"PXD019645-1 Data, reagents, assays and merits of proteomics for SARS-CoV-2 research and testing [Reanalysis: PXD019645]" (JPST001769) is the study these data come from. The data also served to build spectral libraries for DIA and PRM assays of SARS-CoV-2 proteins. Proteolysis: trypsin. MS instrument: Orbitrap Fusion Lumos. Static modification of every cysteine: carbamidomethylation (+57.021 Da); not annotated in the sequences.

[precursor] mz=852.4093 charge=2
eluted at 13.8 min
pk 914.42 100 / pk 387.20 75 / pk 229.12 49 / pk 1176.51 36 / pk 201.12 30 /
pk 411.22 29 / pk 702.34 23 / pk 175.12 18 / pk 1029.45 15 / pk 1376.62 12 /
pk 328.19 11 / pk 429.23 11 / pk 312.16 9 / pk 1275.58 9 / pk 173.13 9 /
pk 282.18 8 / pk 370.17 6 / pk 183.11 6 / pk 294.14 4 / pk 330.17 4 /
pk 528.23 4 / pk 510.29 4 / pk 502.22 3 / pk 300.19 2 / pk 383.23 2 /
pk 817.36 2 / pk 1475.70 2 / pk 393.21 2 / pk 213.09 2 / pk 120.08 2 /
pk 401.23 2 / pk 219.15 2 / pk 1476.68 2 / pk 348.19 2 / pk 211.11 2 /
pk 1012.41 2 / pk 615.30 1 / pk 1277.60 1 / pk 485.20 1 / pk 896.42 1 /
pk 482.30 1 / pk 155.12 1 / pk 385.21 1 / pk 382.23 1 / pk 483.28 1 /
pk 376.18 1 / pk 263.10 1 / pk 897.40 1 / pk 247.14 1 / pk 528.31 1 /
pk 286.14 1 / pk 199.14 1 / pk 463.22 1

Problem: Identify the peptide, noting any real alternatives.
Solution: VEVTVFDPDSLDPDR - 0.99

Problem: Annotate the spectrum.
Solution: 120.08: immonium F, 175.12: y1, 201.12: a2, 211.11: b2-18, 213.09: internal DP, 219.15: internal VF-28, 229.12: b2, 247.14: internal VF, 263.10: internal FD, 300.19: a3, 312.16: internal EVT-18, 328.19: b3, 330.17: internal EVT, 348.19: internal TVF, 370.17: y3-17, 387.20: y3, 411.22: b4-18, 429.23: b4, 463.22: internal TVFD, 485.20: y4-17, 502.22: y4, 510.29: b5-18, 528.23: internal PDSLD, 528.31: b5, 702.34: y6, 817.36: y7, 896.42: y8-18, 897.40: y8-17, 914.42: y8, 1012.41: y9-17, 1029.45: y9, 1176.51: y10, 1275.58: y11, 1376.62: y12, 1475.70: y13